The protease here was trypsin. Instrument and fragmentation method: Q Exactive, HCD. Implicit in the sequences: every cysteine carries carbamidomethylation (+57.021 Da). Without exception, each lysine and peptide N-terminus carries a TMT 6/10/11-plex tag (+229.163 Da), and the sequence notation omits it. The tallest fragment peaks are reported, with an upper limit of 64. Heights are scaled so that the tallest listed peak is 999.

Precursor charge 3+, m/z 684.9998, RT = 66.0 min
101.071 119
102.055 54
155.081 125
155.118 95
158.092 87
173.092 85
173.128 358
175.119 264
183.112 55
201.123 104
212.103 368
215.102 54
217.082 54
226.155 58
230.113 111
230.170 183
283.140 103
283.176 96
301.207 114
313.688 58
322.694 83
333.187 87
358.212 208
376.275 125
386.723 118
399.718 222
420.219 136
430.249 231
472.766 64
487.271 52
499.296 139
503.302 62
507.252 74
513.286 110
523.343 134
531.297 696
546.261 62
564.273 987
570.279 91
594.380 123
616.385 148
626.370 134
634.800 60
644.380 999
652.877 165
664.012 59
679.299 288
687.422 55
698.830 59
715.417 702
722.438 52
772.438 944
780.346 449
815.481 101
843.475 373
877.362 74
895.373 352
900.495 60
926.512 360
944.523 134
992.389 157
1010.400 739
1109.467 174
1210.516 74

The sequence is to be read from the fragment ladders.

A precursor at m/z 684.9998 with charge 3+ means a neutral mass of 2051.978 Da.

y series (read from the C-terminus; start 19.018, water plus a proton):
y1 175.119: +156.101 = R
y3 333.187: +158.068 = possibly A + S, or G + T
y4 420.219: +87.032 = S
y5 507.252: +87.033 = S
y6 564.273: +57.021 = G
y7 679.299: +115.026 = D
y8 780.346: +101.047 = T
y9 895.373: +115.027 = D
y10 1010.400: +115.027 = D
y11 1109.467: +99.067 = V
y12 1210.516: +101.049 = T
What is left from the last y ion to MH+: 842.47 = an unread stretch

The b ions, taken from the N-terminus, build up from a proton (1.007):
b1 301.207: +300.200 = A with the terminal +229.16
b2 430.249: +129.042 = E
b3 531.297: +101.048 = T
b4 644.380: +113.083 = L/I
b5 715.417: +71.037 = A
b6 772.438: +57.021 = G
b7 843.475: +71.037 = A
b8 944.523: +101.048 = T

Together the steps give AETLAGATVDDTDGSS(158.068 Da)R, with each open stretch written as its mass. L = Leu or Ile.

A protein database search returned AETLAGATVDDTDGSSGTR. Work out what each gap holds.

GT accounts for the 158.068 gap (calc. 158.069).
Calculated mass 2051.981 Da; observed 2051.978 Da.

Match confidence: 99%
Ion assignments: 644.380: b4 | 564.273: y6 | 772.438: b6 | 1010.400: y10 | 715.417: b5 | 531.297: b3 | 780.346: y8 | 843.475: b7 | 212.103: GAT-H2O internal | 926.512: b8-H2O | 173.128: TV-CO internal | 895.373: y9 | 679.299: y7 | 175.119: y1 | 430.249: b2 | 230.170: tag ion | 1109.467: y11 | 992.389: y10-H2O | 616.385: a4 | 420.219: y4 | 944.523: b8 | 626.370: b4-H2O | 155.081: AT-H2O internal | 301.207: b1 | 230.113: GAT internal | 513.286: b3-H2O | 201.123: TV internal | 815.481: a7 | 158.092: y1-NH3 | 333.187: y3 | 173.092: AT internal | 507.252: y5 | 1210.516: y12 | 877.362: y9-H2O | 503.302: a3 | 546.261: y6-H2O | 183.112: TV-H2O internal | 687.422: a5 | 215.102: VD internal | 217.082: DT internal | 102.055: E immonium